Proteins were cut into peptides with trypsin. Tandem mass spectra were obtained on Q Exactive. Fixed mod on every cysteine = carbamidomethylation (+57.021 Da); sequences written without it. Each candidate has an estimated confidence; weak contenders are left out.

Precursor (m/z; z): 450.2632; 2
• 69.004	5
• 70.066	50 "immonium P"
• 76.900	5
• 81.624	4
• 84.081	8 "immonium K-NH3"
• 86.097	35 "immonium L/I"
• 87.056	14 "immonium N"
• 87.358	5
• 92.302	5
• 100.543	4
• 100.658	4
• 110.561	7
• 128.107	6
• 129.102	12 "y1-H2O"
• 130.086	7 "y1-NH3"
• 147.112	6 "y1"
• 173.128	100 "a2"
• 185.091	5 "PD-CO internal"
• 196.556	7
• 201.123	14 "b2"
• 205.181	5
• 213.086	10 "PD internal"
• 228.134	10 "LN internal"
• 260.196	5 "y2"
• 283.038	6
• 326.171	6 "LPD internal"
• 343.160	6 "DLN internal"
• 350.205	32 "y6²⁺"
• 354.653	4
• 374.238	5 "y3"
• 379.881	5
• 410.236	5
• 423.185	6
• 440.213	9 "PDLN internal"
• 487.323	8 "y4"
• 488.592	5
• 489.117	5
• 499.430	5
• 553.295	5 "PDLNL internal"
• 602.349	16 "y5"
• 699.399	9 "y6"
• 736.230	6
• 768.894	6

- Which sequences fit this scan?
  SLPDLNLK (0.99)

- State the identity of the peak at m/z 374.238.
  The peak at m/z 374.238 is y3: the last 3 residues (NLK), charge 1+.

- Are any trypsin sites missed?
  No missed cleavages.

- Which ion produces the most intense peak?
  m/z 173.128 is identified as a2, representing the first 2 residues (SL), charge 1+, minus CO.